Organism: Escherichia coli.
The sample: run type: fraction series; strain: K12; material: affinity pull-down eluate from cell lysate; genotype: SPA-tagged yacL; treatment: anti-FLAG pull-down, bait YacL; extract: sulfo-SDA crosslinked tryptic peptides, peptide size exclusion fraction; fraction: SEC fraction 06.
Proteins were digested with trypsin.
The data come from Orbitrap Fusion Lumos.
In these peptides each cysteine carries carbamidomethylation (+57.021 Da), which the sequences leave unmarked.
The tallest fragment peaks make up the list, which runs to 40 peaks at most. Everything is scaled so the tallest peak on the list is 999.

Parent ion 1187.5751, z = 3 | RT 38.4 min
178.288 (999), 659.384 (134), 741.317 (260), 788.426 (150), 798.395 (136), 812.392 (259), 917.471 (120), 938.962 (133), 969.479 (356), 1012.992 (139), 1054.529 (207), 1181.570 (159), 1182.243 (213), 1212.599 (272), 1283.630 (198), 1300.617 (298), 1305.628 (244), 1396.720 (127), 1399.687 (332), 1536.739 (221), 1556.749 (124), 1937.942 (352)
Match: DRPEQDFLGIEVHSPGVGACLASAHEEGLSNLR
Probability correct: 0.90
Chemical formula: C151H238N46O52S | Calculated mass: 3559.7114 Da | Mass error: -2.2 ppm | Share of listed intensity explained: 71% | Bond coverage: 14 of 32 | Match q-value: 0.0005 | Protein: tRNA (guanine-N(7)-)-methyltransferase (trmB, P0A8I6) | Residues: 84-116 | Species: Escherichia coli | Residues whose order the peaks leave open: D1-D6, F7-E11, P15-V17, G18-A19, S23-A24, G28-R33
Fragment ions: 659.384 (y6); 788.426 (y7); 917.471 (y8); 1054.529 (y9); 1212.599 (y11); 1283.630 (y12); 1396.720 (y13); 1556.749 (y14); 1937.942 (y19); 969.479 (y19^2); 1012.992 (y20^2); 741.317 (b6); 1300.617 (b11); 1399.687 (b12); 1536.739 (b13); 812.392 (b14^2); 938.962 (b17^2); 1181.570 (prec-H2O^3)